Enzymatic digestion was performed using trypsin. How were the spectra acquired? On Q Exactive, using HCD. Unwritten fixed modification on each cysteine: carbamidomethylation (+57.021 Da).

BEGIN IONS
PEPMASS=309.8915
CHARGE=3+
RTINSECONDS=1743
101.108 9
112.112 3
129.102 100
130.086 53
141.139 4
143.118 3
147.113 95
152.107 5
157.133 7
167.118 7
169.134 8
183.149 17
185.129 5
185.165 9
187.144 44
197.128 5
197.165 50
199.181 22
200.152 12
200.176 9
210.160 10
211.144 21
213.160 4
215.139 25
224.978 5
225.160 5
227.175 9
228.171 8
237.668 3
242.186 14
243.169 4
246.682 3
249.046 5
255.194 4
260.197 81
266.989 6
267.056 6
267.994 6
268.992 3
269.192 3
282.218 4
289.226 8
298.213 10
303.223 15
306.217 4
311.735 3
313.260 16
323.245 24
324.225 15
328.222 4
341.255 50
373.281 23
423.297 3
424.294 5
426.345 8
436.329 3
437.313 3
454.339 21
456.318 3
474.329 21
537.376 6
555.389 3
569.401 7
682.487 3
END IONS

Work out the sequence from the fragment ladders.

The precursor sits at m/z 309.8915 with charge 3+, so the neutral mass is 926.653 Da.

In the y series, reading runs from the C-terminus and begins at water plus a proton (19.018):
y1 147.113: +128.095 = K
y2 260.197: +113.084 = L/I
y3 373.281: +113.084 = L/I
y4 474.329: +101.048 = T
Between the last y ion and the whole peptide (MH+): 453.33 = a gap that this step does not resolve

b series, reading in from the N-terminus, initial value a proton (1.007):
b2 228.171: +227.164 = a gap, perhaps K + V
b3 341.255: +113.084 = L/I
b4 454.339: +113.084 = L/I
b5 555.389: +101.050 = T
Taking water and the last b ion from MH+ leaves 354.26 = a gap that this step does not resolve

From these steps alone: (227.164 Da)LLTLLK. L = Leu or Ile.

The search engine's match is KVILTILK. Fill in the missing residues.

227.164: KV, 227.163 by calculation
Its calculated mass is 926.653 Da, and the precursor gives 926.653.

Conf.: 0.99
Assigned peaks: y1-H2O = 129.102; y1 = 147.113; y2 = 260.197; y1-NH3 = 130.086; b3 = 341.255; y3++ = 187.144; LT internal = 215.139; b3-H2O = 323.245; y3 = 373.281; IL-CO internal = 199.181; y4 = 474.329; b4 = 454.339; b2-NH3 = 211.144; a3 = 313.260; b3-NH3 = 324.225; y2-H2O = 242.186; b2-H2O = 210.160; a2 = 200.176; VI-CO internal = 185.165; IL internal = 227.175; a1 = 101.108; b2 = 228.171; a4 = 426.345; y5-H2O = 569.401; b5-H2O = 537.376; LT-H2O internal = 197.128; VI internal = 213.160; y2-NH3 = 243.169; ILT internal = 328.222; b4-NH3 = 437.313; y6-H2O = 682.487; b5-H2O++ = 269.192; b5 = 555.389; y4++ = 237.668; y4-H2O = 456.318; b4-H2O = 436.329